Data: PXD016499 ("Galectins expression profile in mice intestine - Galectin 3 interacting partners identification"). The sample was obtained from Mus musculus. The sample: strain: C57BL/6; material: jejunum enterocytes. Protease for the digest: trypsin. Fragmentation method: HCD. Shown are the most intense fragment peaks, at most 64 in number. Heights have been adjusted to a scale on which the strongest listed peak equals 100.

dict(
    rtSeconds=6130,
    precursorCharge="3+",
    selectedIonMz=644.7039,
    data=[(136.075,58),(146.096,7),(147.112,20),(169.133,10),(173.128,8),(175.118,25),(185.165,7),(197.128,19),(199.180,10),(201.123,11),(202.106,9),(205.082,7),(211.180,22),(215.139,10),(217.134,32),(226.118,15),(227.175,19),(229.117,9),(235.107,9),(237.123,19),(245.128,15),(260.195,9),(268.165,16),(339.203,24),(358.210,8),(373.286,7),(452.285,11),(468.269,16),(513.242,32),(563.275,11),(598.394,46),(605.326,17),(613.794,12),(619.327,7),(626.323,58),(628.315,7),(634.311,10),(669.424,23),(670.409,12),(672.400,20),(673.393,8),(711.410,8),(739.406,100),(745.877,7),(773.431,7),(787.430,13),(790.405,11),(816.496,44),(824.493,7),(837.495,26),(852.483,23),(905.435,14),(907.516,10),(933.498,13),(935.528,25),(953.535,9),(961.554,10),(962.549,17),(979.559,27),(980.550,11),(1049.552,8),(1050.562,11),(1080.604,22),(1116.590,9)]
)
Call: [Acetyl]-RAGADIIITYFAPQLLK
ID confidence: 70%
Runners-up: -
Observed mass: 1931.090 Da
Annotation: 136.075 immonium Y, 147.112 y1, 197.128 IT-H2O internal, 199.180 II-CO internal, 201.123 DI-CO internal, 215.139 IT internal, 226.118 PQ internal, 227.175 II internal, 229.117 DI internal, 260.195 y2, 339.203 PQL internal, 373.286 y3, 452.285 PQLL internal, 468.269 b9-H2O++, 513.242 b5, 598.394 y5, 626.323 b6, 669.424 y6, 711.410 a7, 739.406 b7, 816.496 y7, 824.493 a8, 852.483 b8, 935.528 b9-H2O, 953.535 b9, 979.559 y8, 1080.604 y9, 1116.590 b10